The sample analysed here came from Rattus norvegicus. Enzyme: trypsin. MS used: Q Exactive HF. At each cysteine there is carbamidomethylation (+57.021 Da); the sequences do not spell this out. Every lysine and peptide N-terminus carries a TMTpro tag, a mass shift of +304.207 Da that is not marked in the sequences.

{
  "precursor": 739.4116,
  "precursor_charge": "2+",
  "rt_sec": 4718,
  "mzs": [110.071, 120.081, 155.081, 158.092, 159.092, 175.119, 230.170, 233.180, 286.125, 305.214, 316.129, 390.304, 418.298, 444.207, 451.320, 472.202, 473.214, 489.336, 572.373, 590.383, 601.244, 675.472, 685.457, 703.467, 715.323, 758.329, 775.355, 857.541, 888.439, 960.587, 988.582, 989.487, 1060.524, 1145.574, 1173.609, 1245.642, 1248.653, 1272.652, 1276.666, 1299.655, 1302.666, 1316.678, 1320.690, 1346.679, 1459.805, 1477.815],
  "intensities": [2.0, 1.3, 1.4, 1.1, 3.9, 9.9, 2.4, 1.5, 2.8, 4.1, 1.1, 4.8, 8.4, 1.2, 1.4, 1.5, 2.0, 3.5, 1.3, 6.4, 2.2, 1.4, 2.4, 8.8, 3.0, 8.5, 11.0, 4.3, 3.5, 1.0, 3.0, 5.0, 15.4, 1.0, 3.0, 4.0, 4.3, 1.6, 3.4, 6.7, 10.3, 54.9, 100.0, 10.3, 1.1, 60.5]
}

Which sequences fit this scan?
IATLPGMWER (99%)

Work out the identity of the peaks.
158.09 = y1-NH3 | 159.09 = immonium W | 175.12 = y1 | 305.21 = whole tag | 390.30 = a1 | 418.30 = b1 | 472.20 = int. PGMW | 473.21 = y3-NH3 | 489.34 = b2 | 572.37 = b3-H2O | 590.38 = b3 | 601.24 = int. PGMWE | 675.47 = a4 | 685.46 = b4-H2O | 703.47 = b4 | 758.33 = y6-NH3 | 775.36 = y6 | 857.54 = b6 | 888.44 = y7 | 960.59 = a7 | 988.58 = b7 | 989.49 = y8 | 1060.52 = y9 | 1477.82 = precursor

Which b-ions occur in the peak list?
b1, b2, b3, b4, b6 and b7.

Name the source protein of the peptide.
Kynurenine--oxoglutarate transaminase 3 (Kat3, A6HW72), residues 19 to 28 (shared; other genes: 1).